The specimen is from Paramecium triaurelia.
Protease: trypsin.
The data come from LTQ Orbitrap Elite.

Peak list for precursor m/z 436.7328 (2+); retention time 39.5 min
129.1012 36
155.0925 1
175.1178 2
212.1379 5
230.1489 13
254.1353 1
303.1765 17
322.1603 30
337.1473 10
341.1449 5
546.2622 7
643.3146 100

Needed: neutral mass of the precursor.
Taking the proton mass 1.00728 off the m/z and then multiplying by 2 gives 871.451 Da.

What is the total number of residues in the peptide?
It has 8 residues.

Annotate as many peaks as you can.
175.1178 [y1 +R] | 303.1765 [y2 +Q] | 546.2622 [y5 +GAD] | 643.3146 [y6 +P] | 322.1603 [y6(2+)] | 230.1489 [b2 +TK] | 212.1379 [b2-18] | 341.1449 [int PGAD]

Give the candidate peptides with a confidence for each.
1. TKPGADQR (98%)

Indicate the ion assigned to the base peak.
The ion at m/z 643.3146 is y6, corresponding to the last 6 residues (PGADQR), charge 1+.